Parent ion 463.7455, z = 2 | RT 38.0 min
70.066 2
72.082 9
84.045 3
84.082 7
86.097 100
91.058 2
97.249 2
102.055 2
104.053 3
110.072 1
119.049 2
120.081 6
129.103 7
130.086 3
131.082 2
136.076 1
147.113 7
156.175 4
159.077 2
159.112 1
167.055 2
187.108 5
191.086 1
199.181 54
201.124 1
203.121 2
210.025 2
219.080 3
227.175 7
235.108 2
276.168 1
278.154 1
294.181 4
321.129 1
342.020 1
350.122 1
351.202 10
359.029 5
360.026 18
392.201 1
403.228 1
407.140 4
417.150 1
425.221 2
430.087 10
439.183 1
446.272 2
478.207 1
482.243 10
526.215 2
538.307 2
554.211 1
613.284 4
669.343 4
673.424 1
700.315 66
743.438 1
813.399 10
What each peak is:
y(1) +K: 147.113
y(2) +F: 294.181
y(3) +G: 351.202
y(4) +M: 482.243
y(5) +M: 613.284
y(6) +S: 700.315
y(7) +I: 813.399
b(2) +LI: 227.175
y(1)-H2O: 129.103
y(1)-NH3: 130.086
y(2)-H2O: 276.168
a(2): 199.181
internal SM-CO: 191.086
internal IS: 201.124
internal SM: 219.080
internal SMM: 350.122
internal SMMG: 407.140
immonium K-NH3: 84.082
immonium L/I: 86.097
immonium M: 104.053
immonium F: 120.081
Best match: LISMMGFK 99%
Molecular formula: C42H71N9O10S2
Calculated monoisotopic mass: 925.4765 Da
Error: -0.1 ppm
Explained intensity: 75%
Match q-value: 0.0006
Observed mass: 925.476 Da
Residues the ladder does not order: none

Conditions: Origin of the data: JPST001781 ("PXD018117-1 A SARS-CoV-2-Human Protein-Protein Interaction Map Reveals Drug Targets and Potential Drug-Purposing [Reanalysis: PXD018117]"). The peptides result from digestion with trypsin. Data acquired on Q Exactive Plus.